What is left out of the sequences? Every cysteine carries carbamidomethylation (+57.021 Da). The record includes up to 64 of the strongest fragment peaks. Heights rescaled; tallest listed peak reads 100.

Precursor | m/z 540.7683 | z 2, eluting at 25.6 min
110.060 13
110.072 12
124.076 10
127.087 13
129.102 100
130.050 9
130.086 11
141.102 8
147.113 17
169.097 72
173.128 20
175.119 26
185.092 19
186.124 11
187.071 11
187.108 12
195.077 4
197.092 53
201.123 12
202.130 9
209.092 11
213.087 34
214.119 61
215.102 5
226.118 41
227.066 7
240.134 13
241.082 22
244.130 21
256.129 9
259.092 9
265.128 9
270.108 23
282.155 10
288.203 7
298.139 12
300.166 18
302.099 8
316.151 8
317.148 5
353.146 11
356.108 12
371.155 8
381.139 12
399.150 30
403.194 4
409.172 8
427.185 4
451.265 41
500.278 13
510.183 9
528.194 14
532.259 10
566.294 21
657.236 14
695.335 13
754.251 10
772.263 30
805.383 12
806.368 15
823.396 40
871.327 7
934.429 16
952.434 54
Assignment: KEQEDYIR, 99%
Elemental formula: C46H73N13O17
Measured neutral mass: 1079.522 Da
Ion assignments:
* 175.119 = y1
* 240.134 = b2-H2O
* 288.203 = y2
* 403.194 = y6-H2O 2+
* 451.265 = y3
* 532.259 = precursor-NH3 2+
* 566.294 = y4
* 695.335 = y5
* 805.383 = y6-H2O
* 806.368 = y6-NH3
* 823.396 = y6
* 934.429 = y7-H2O
* 952.434 = y7

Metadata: Material from Homo sapiens was analysed. The spectra were recorded with HCD fragmentation.